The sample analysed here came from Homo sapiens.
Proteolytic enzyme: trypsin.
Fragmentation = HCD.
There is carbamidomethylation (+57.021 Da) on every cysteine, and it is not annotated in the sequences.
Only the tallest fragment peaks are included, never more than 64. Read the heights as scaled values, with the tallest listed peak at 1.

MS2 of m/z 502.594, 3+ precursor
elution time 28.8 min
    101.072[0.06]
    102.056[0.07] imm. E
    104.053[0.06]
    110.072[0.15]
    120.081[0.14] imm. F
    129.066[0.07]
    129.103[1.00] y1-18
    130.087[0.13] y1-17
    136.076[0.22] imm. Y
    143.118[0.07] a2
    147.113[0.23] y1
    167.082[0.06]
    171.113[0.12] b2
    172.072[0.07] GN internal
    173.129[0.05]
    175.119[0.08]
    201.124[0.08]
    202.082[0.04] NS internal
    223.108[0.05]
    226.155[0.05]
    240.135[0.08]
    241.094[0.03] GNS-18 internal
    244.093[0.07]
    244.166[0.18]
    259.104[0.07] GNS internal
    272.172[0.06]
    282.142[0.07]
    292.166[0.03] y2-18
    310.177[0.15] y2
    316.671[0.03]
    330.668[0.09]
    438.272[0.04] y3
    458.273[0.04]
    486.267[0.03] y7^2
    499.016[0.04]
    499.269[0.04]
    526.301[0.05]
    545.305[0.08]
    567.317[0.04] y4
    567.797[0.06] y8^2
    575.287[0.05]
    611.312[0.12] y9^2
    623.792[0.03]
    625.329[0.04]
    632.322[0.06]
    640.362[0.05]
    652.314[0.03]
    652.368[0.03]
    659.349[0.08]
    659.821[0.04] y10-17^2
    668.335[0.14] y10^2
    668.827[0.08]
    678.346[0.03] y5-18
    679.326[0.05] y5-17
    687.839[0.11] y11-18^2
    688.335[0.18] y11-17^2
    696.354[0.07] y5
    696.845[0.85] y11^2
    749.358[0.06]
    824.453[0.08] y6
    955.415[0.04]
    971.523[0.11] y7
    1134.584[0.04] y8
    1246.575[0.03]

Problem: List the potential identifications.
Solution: IGNSYFKEEKYK (confident, 99%)

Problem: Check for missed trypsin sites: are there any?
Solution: The number of missed sites is 2: after K7 and K10.

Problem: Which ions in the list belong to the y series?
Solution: y1, y2, y3, y4, y5, y6, y7, y8, y9, y10 and y11.

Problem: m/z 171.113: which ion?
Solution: The peak at m/z 171.113 is the ion b2, which here means the first 2 residues (IG), charge 1+.